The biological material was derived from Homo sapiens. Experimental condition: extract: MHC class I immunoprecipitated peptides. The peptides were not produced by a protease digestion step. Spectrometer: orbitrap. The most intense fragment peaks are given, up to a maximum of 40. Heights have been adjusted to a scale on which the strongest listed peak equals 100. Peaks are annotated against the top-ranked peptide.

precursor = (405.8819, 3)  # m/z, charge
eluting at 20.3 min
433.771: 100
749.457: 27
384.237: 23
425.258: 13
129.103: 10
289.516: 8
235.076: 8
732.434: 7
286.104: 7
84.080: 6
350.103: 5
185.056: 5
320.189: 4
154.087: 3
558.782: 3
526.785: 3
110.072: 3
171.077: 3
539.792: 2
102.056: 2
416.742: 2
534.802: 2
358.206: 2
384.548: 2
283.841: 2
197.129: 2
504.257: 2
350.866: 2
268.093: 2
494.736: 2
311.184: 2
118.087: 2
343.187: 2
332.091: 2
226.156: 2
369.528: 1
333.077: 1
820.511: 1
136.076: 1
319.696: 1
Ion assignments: 118.087 -> y1 +V | 433.771 -> y7(2+) | 289.516 -> y7(3+) | 534.802 -> y9(2+) +SD | 235.076 -> b2 +M(ox)S | 350.103 -> b3 +D | 425.258 -> y7-NH3(2+) | 171.077 -> b2-CH4SO | 286.104 -> b3-CH4SO | 332.091 -> b3-H2O | 384.548 -> precursor-CH4SO(3+) | 749.457 -> internal PRRPNK | 84.080 -> immonium K-NH3
Peptide: M(ox)SDPRRPNKV 0.90
PTMs: oxidation on M1; Elemental formula: C49H86N18O16S; Theoretical neutral mass: 1214.6190 Da; Precursor error: +4.0 ppm; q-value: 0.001; Protein: PAT complex subunit Asterix (WDR83OS, Q9Y284); Location: 6-15; Observed mass: 1214.624 Da; Stretches of unproven order: P4-K9